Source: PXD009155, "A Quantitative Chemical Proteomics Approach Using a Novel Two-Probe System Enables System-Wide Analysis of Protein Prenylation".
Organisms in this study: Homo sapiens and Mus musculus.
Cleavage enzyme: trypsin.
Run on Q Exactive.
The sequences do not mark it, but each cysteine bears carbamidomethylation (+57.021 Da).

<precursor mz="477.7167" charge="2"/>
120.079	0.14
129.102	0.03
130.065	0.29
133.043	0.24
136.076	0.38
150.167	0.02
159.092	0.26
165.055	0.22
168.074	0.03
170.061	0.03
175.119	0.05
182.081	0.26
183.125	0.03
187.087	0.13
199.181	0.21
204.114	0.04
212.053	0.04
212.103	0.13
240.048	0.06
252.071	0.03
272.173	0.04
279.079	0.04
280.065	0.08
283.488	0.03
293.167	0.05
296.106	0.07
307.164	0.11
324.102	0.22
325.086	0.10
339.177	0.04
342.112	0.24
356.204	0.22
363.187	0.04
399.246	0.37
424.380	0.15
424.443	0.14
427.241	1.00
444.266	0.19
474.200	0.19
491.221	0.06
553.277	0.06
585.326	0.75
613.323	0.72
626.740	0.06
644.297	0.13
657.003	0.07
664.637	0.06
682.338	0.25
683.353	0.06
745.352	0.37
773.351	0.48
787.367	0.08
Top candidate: RAQAWCY
How sure: highly likely
Mods: only the fixed ones
Elemental formula: C42H59N13O11S
Theoretical neutral mass: 953.4178 Da
Precursor error: +1.1 ppm
Bond coverage: 4 of 6
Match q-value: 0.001
Taxon: Homo sapiens
Neutral mass: 953.419 Da
Specificity: one end was not made by the enzyme
Residues the ladder does not order: R1-Q3
Peaks accounted for: 133.04 Imm-C(cam); 136.08 Imm-Y; 159.09 Imm-W; 182.08 y1+; 307.16 b5++; 324.10 y2-H2O+; 339.18 b3-NH3+; 342.11 y2+; 356.20 b3+; 399.25 a4+; 427.24 b4+; 585.33 a5+; 613.32 b5+; 745.35 a6+; 773.35 b6+